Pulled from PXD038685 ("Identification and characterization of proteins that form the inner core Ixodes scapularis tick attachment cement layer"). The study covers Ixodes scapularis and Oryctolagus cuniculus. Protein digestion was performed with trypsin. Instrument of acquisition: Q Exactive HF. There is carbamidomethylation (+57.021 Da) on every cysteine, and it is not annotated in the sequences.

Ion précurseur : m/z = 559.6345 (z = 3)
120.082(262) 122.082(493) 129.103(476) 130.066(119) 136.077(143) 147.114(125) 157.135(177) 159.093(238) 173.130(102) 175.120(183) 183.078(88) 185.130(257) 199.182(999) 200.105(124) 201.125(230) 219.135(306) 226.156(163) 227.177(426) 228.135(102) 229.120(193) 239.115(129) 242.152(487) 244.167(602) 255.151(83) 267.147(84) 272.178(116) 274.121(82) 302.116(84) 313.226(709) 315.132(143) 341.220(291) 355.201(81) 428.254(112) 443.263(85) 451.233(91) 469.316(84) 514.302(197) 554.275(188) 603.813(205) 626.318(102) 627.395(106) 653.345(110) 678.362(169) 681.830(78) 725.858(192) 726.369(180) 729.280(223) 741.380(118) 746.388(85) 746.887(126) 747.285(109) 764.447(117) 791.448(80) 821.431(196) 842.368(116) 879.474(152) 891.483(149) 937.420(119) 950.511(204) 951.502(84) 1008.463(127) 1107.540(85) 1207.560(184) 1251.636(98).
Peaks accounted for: y1 +K (147.114) | y2 +P (244.167) | y4 +AQ (443.263) | y5 +A (514.302) | y6 +L (627.395) | y7 +H (764.447) | y8 +D (879.474) | y9 +A (950.511) | y11 +DW (1251.636) | y11^2 (626.318) | y13^2 +AQ (725.858) | b2 +LL (227.177) | b12^2 (653.345) | y1-H2O (129.103) | y2-H2O (226.156) | y3-NH3 (355.201) | y12-NH3^2 (681.830) | a2 (199.182) | internal AQD (315.132) | Imm-W (159.093)
Hits:
1) LLAQDWADHLAAQPK | 0.99
Modifications: none; Mass error: +8.0 ppm; Intensity explained: 38%; Bond coverage: 11 of 14; Order taken from the database: A3-Q4, D5-W6